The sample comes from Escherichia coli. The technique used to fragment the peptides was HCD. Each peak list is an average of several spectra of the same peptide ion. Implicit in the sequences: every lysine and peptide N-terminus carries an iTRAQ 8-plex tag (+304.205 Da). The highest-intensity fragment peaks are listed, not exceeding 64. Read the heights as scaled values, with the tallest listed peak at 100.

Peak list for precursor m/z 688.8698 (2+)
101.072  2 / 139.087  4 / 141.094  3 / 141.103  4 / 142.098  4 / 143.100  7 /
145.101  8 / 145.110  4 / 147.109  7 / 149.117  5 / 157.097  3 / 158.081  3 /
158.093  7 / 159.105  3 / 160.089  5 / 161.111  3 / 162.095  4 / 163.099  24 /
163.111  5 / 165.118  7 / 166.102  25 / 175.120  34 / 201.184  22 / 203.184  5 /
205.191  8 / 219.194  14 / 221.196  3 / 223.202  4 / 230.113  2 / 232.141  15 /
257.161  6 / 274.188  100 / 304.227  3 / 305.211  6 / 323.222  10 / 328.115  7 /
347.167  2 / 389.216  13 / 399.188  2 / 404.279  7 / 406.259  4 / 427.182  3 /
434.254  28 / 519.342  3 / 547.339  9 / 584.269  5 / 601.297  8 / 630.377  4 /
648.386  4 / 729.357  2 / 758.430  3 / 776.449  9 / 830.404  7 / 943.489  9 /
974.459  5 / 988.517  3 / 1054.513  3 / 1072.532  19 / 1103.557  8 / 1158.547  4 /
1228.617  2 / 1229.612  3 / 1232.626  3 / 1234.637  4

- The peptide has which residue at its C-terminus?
  Arginine, written R.

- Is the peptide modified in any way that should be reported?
  The answer is no.

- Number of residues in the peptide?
  It has 9 residues.

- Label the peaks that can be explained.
  101.072 -> imm. Q, 158.093 -> y1-NH3, 175.120 -> y1, 230.113 -> int TQ, 257.161 -> y2-NH3, 274.188 -> y2, 305.211 -> tag ion, 328.115 -> int PDD, 389.216 -> y3, 406.259 -> a1, 427.182 -> int PDDV, 434.254 -> b1, 519.342 -> a2, 547.339 -> b2, 584.269 -> y5-NH3, 601.297 -> y5, 630.377 -> b3-H2O, 648.386 -> b3, 729.357 -> y6, 776.449 -> b4, 830.404 -> y7, 943.489 -> y8, 1103.557 -> b7

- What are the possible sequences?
  ELTQPDDVR, 99%

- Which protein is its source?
  ATP-dependent 6-phosphofructokinase isozyme 2 (pfkB, P06999), residues 198 to 206.

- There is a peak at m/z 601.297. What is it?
  m/z: 601.297 | Ion: y5 | Description: the last 5 residues (PDDVR), charge 1+